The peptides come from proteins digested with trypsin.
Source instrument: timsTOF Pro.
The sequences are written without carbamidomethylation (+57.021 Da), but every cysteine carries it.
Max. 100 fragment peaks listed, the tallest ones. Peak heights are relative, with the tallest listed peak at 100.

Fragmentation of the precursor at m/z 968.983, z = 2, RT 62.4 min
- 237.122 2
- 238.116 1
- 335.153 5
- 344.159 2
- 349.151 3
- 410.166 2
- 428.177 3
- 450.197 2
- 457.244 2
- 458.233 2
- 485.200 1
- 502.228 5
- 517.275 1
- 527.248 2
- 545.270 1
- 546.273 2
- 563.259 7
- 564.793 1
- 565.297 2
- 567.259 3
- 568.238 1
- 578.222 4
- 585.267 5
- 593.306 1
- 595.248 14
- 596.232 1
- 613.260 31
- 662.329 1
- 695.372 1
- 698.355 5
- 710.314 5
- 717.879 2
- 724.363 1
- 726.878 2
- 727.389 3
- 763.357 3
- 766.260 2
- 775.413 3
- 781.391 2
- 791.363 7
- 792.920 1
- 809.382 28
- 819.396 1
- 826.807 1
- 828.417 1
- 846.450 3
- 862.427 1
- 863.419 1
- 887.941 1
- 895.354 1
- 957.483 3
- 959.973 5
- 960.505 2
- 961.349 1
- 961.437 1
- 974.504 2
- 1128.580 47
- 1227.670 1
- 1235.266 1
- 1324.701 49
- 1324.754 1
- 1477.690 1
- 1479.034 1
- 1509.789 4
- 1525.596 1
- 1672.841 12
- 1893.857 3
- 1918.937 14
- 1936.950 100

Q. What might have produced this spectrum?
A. YTYGQPVPGQALVEVCR (firm, 99%)

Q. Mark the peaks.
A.
ion	m/z
y2	335.153
y4	563.259
y5	662.329
y6	775.413
y7	846.450
y8	974.504
y10	1128.580
y10^2	564.793
y12	1324.701
y13^2	726.878
y14	1509.789
y15	1672.841
b3	428.177
b4	485.200
b5	613.260
b6	710.314
b7	809.382
y8-NH3	957.483
y13-H2O^2	717.879
y15-NH3^2	828.417
b3-H2O	410.166
b5-H2O	595.248
b5-NH3	596.232
b7-H2O	791.363
a2	237.122
a5	585.267
a7	781.391
prec-H2O^2	959.973
prec	1936.950
int YGQ	349.151
int TYGQ	450.197

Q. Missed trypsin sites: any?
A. Missed cleavages: none.

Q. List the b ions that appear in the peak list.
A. b3, b4, b5, b6 and b7.

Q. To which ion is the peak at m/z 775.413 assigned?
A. The peak at m/z 775.413 is y6: the last 6 residues (LVEVCR), charge 1+.